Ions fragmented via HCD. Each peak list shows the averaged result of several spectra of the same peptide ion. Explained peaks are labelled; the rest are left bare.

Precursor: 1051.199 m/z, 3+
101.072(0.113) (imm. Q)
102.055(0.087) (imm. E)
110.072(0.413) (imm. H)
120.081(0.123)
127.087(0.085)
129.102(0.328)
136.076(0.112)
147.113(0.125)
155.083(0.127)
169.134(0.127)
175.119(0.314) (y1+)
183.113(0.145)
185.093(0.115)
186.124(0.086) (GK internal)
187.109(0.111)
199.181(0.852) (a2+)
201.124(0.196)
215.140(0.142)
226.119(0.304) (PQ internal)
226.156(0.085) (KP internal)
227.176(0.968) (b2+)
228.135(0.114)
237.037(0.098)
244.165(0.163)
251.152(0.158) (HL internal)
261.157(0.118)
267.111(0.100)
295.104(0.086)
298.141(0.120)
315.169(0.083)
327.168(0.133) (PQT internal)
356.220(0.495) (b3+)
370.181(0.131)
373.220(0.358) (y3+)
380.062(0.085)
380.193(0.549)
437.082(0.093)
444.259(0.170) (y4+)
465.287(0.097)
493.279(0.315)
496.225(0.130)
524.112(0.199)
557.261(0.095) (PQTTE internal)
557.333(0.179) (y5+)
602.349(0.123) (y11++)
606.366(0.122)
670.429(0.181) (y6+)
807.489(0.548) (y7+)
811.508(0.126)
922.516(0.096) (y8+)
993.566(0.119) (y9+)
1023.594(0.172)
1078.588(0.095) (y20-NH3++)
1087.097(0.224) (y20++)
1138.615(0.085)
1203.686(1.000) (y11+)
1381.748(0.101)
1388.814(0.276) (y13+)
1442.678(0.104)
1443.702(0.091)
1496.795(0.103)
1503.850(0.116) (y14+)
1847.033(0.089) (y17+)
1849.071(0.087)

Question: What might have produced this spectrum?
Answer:
1. ILEVS[Hex]GCDPQTTELDGKPLADHLLAPTR (99%)

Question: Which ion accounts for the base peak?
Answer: For m/z 1203.686, the assignment is y11+: the last 11 residues (PLADHLLAPTR), charge 1+.

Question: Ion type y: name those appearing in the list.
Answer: y1, y3, y4, y5, y6, y7, y8, y9, y11, y13, y14, y17 and y20.